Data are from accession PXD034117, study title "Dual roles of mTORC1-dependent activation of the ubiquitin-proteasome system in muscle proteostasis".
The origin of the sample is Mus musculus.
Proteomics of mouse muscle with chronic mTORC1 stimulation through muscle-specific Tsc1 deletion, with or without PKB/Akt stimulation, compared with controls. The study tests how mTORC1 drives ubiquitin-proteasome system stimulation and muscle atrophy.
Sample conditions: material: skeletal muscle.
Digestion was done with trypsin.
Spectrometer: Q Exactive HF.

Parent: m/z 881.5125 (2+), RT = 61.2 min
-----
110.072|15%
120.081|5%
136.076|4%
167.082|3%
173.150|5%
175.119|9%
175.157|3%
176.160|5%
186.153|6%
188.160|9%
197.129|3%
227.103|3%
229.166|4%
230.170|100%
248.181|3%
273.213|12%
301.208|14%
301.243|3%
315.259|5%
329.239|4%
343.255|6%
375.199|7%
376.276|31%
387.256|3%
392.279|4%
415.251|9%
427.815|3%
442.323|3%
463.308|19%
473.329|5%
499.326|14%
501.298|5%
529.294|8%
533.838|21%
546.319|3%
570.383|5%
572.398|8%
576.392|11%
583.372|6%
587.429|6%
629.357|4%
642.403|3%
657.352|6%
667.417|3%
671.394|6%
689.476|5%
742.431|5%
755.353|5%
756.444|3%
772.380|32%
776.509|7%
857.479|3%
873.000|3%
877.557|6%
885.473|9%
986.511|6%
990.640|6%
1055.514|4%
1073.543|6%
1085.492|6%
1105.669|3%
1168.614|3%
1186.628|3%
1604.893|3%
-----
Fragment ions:
376.276,y(1) +K(tmt)
463.308,y(2) +S
576.392,y(3) +L
689.476,y(4) +L
776.509,y(5) +S
877.557,y(6) +T
990.640,y(7) +L
1105.669,y(8) +D
301.208,b(1) +(tmt)-A
415.251,b(2) +N
529.294,b(3) +N
657.352,b(4) +Q
772.380,b(5) +D
986.511,b(7) +LT
1073.543,b(8) +S
1186.628,b(9) +L
755.353,b(5)-NH3
1168.614,b(9)-H2O
273.213,a(1)
387.256,a(2)
501.298,a(3)
629.357,a(4)
873.000,precursor-NH3^2
230.170,whole tag
Peptide candidates:
1. (tmt)-ANNQDLTSLLSK(tmt) [0.99]
Mods: a TMT 6/10/11-plex tag on the N-terminus and a TMT 6/10/11-plex tag on K12
Calculated monoisotopic mass: 1761.0038 Da
Bond coverage: 11 of 11
From protein: Protein phosphatase 1 regulatory subunit 3A (Ppp1r3a, Q99MR9)
Location: 542-553
Protein's organism: Mus musculus
Neutral mass: 1761.010 Da
Stretches of unproven order: none